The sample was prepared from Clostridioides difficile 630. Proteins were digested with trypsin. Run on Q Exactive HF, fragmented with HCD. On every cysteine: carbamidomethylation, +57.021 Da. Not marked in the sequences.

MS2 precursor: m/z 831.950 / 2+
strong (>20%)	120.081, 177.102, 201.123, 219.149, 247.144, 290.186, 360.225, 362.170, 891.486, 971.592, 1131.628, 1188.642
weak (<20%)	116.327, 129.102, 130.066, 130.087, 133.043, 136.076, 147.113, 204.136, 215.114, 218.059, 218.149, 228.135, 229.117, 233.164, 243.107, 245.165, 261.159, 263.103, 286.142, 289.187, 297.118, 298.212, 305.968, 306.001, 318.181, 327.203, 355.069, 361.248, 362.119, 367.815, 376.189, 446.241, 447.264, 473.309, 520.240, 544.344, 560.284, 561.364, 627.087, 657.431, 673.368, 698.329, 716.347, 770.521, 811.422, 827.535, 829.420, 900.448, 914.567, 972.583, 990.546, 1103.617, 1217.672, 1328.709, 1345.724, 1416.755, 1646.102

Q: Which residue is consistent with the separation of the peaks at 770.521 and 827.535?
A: The gap amounts to 57.014; the matching residue is glycine (G) at residue mass 57.021.

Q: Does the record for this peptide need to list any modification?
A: None to report.

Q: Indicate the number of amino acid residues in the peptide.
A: Number of residues: 17.

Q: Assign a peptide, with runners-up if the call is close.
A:
1. VFDIGCGSGILAIAAAK | 99%

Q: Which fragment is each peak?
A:
ion	m/z
immonium F	120.081
y1-H2O	129.102
y1-NH3	130.087
immonium C(cam)	133.043
y1	147.113
y2-NH3	201.123
internal GC	218.059
y2	218.149
a2	219.149
internal DI	229.117
b2	247.144
internal FD	263.103
internal DIG	286.142
y3	289.187
internal ILA	298.212
internal AIAA	327.203
y4	360.225
b3	362.170
internal FDI	376.189
y5	473.309
y6	544.344
y7	657.431
y8	770.521
y9	827.535
y10	914.567
y11	971.592
y12	1131.628
y13	1188.642
y15	1416.755

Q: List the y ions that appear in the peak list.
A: y1, y2, y3, y4, y5, y6, y7, y8, y9, y10, y11, y12, y13 and y15.

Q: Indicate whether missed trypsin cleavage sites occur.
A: Missed cleavages: none.